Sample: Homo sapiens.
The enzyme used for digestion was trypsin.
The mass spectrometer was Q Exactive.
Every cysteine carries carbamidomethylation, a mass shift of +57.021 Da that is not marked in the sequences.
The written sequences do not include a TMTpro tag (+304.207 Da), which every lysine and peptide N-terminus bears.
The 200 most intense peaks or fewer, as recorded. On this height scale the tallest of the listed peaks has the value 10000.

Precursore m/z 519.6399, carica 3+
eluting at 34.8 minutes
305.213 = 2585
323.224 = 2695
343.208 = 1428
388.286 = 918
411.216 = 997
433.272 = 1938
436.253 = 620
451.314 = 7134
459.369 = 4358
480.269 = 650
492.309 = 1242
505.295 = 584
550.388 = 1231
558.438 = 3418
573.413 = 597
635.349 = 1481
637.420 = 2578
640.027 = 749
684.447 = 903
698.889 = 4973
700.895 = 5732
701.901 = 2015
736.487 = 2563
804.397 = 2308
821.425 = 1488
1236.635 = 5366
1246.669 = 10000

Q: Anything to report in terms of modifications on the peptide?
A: No, none.

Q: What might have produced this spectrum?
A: MRNDVSVK
Confidence in the match: high

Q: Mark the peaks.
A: [(451.314, "y1"), (550.388, "y2"), (637.420, "y3"), (736.487, "y4"), (436.253, "b1"), (821.425, "b4"), (411.216, "b4^2+"), (804.397, "b4-NH3"), (305.213, "whole tag")]

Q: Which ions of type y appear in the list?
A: y1, y2, y3 and y4.

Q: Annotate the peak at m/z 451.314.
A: The signal at m/z 451.314 corresponds to y1, namely the last residue (K), charge 1+.

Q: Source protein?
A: Arfaptin-1 (ARFIP1, P53367), residues 307 to 314.